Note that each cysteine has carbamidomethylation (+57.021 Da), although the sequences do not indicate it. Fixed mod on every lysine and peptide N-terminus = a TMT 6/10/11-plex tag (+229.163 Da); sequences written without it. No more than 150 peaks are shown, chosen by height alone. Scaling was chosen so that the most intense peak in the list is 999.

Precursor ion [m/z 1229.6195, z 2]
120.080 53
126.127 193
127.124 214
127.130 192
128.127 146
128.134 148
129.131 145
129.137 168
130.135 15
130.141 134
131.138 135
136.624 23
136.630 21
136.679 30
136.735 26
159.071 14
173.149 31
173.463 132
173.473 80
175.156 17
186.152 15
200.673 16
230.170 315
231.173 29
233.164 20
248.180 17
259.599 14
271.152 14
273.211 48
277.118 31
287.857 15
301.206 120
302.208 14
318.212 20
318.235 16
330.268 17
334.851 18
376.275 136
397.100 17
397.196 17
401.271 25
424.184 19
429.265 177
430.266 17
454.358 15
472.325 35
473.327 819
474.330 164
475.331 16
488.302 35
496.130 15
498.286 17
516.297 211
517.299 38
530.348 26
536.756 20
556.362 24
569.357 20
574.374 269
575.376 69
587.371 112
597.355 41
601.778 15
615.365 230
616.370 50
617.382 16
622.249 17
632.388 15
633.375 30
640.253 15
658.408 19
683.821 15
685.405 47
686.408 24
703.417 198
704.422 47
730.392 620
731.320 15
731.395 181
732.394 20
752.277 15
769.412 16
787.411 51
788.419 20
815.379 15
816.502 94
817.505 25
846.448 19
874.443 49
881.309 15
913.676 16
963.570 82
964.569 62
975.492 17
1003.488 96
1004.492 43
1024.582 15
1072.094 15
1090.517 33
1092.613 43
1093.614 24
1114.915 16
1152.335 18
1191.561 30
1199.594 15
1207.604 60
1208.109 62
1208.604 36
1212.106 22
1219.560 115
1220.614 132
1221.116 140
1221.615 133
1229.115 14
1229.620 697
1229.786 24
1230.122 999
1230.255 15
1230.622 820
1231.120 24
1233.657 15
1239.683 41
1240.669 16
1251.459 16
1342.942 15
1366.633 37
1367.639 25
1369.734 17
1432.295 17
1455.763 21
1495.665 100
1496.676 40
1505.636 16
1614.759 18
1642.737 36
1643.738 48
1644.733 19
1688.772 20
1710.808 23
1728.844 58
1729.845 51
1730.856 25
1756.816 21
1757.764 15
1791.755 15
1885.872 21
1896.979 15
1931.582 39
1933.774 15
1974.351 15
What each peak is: 120.080 imm(F), 126.127 tag reporter, 127.124 tag reporter, 127.130 tag reporter, 128.127 tag reporter, 128.134 tag reporter, 129.131 tag reporter, 129.137 tag reporter, 130.135 tag reporter, 130.141 tag reporter, 131.138 tag reporter, 230.170 tag ion, 231.173 tag ion iso1, 273.211 a1, 277.118 int EF, 301.206 b1, 302.208 b1 iso1, 376.275 y1, 401.271 a2, 424.184 int FEF, 429.265 b2, 430.266 b2 iso1, 473.327 y2, 474.330 y2 iso1, 475.331 y2 iso2, 488.302 a3, 498.286 b3-H2O, 516.297 b3, 517.299 b3 iso1, 556.362 y3-H2O, 574.374 y3, 575.376 y3 iso1, 587.371 a4, 597.355 b4-H2O, 615.365 b4, 616.370 b4 iso1, 685.405 y4-H2O, 686.408 y4-H2O iso1, 703.417 y4, 704.422 y4 iso1, 730.392 b5, 731.395 b5 iso1, 732.394 b5 iso2, 787.411 b6, 788.419 b6 iso1, 816.502 y5, 817.505 y5 iso1, 846.448 a7, 874.443 b7, 963.570 y6, 964.569 y6 iso1, 975.492 a8, 1003.488 b8, 1004.492 b8 iso1, 1090.517 b9, 1092.613 y7, 1093.614 y7 iso1, 1191.561 a10, 1219.560 b10, 1220.614 p-H2O^2, 1221.116 p-H2O^2 iso1, 1221.615 p-H2O^2 iso2, 1229.620 p^2, 1230.122 p^2 iso1, 1230.622 p^2 iso2, 1231.120 p^2 iso3, 1239.683 y8, 1366.633 b11, 1367.639 b11 iso1, 1455.763 y10, 1495.665 b12, 1496.676 b12 iso1, 1642.737 b13, 1643.738 b13 iso1, 1644.733 b13 iso2, 1728.844 y13, 1729.845 y13 iso1, 1730.856 y13 iso2
Suggested sequence: AQSVN[+0.9840]GSESEFEFIETPK
Probability correct: 0.99
Modifications: deamidation on N5; Error: -2.9 ppm; Explained intensity: 86%; Protein match: sphingolipid C(9)-methyltransferase (CTHT_0071450, G0SFN1); Species: Chaetomium thermophilum

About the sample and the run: The sample is from Thermochaetoides thermophila. Experimental condition: strain: CGMCC 3.17990; material: mycelium; medium: CCM medium; time: 3 days growth; temperature: 30, 50 and 55 °C mixed in one TMT set; fraction: 3. The peptides come from proteins digested with trypsin. Precursors were fragmented using HCD; instrument: Q Exactive Plus.